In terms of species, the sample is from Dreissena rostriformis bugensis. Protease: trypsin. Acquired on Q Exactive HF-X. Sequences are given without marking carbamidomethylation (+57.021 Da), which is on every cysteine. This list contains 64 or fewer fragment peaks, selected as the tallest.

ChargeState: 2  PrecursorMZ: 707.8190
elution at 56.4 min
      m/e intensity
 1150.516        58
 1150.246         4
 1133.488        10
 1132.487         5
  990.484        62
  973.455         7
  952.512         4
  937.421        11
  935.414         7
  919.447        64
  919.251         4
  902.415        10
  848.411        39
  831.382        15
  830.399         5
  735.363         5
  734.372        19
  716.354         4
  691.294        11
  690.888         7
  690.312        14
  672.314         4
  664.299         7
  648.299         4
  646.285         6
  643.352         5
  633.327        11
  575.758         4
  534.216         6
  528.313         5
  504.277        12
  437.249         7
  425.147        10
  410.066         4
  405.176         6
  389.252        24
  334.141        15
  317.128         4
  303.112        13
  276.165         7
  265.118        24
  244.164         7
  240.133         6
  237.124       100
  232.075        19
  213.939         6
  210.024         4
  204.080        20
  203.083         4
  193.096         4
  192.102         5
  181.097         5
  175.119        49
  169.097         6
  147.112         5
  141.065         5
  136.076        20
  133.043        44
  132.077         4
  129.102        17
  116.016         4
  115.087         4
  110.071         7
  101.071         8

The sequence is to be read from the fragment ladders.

The precursor's neutral mass is 1413.623 Da, given m/z 707.8190 and charge 2+.

Reading from the C-terminal end, the y series starts at water plus a proton (19.018):
y1 175.119: +156.101 = R
y2 276.165: +101.046 = T
y3 389.252: +113.087 = L/I
y4 504.277: +115.025 = D
y5 633.327: +129.050 = E
y6 734.372: +101.045 = T
y7 848.411: +114.039 = N
y8 919.447: +71.036 = A
y9 990.484: +71.037 = A
y10 1150.516: +160.032 = C(+57.02)
MH+ minus the last y ion: 264.11 = possibly T + Y

The b series goes from the N-terminus, and its starting value is a proton (1.007):
b2 265.118: +264.111 = possibly T + Y
b3 425.147: +160.029 = C(+57.02)

Together the steps give [264.111]CAANTEDLTR, with each open stretch written as its mass. L is written for L/I.

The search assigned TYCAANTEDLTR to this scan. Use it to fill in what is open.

264.111 = TY (calculated 264.111)
Whole peptide: calculated 1413.619 Da, measured 1413.623.

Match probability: 99%
Matched peaks: imm C(cam) at 133.043; imm Y at 136.076; y1 at 175.119; internal CA-CO at 204.080; internal CA at 232.075; a2 at 237.124; b2 at 265.118; y2 at 276.165; internal CAA at 303.112; y3 at 389.252; b3 at 425.147; y4 at 504.277; y10++ at 575.758; y5 at 633.327; y11-H2O++ at 648.299; y6-H2O at 716.354; y6 at 734.372; y7-H2O at 830.399; y7-NH3 at 831.382; y7 at 848.411; y8-NH3 at 902.415; y8 at 919.447; y9-NH3 at 973.455; y9 at 990.484; y10-H2O at 1132.487; y10-NH3 at 1133.488; y10 at 1150.516